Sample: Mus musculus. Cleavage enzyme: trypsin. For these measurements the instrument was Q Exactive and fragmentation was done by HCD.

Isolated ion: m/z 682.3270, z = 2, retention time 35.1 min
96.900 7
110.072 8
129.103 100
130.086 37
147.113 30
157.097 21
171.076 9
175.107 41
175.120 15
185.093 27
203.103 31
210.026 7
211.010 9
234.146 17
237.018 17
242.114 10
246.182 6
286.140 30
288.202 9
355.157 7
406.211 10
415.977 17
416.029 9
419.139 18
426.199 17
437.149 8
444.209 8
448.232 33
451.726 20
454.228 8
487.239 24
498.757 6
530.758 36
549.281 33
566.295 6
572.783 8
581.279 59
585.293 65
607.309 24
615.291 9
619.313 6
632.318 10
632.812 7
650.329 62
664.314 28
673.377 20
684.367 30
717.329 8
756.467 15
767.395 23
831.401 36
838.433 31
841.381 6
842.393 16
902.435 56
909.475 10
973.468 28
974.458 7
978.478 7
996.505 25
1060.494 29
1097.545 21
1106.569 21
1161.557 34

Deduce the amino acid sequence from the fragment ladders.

Precursor at m/z 682.3270 and 2+, hence neutral mass 1362.639 Da.

y series read C-terminus first; origin at water plus a proton (19.018):
y1 175.120: +156.102 = R
y2 288.202: +113.082 = L/I
y3 448.232: +160.030 = C(+57.02)
y4 585.293: +137.061 = H
y5 684.367: +99.074 = V
y6 831.401: +147.034 = M(+15.99)
y7 902.435: +71.034 = A
y8 973.468: +71.033 = A
y9 1060.494: +87.026 = S
y10 1161.557: +101.063 = T
The gap from the last y ion to the whole peptide (MH+) is 202.09, which corresponds to possibly A + M, or T + T

These singly charged ions give only part of the sequence: [202.09 Da]TSAAM[Oxidation]VHC[Carbamidomethyl]LR. L = Leu or Ile.

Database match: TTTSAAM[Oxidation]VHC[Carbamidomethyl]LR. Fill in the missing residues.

202.09 = TT (calculated 202.095)
The peptide's calculated mass is 1362.638 Da.

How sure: 99%
What each peak is: 175.12 y1; 288.20 y2; 448.23 y3; 585.29 y4; 684.37 y5; 831.40 y6; 902.44 y7; 451.73 y7^2+; 973.47 y8; 487.24 y8^2+; 1060.49 y9; 530.76 y9^2+; 1161.56 y10; 581.28 y10^2+; 203.10 b2; 767.40 y6-CH4SO; 838.43 y7-CH4SO; 909.48 y8-CH4SO; 996.51 y9-CH4SO; 498.76 y9-CH4SO^2+; 549.28 y10-CH4SO^2+; 185.09 b2-H2O; 286.14 b3-H2O; 444.21 b5-H2O; 175.11 a2; 650.33 prec-CH4SO^2+; 110.07 immonium H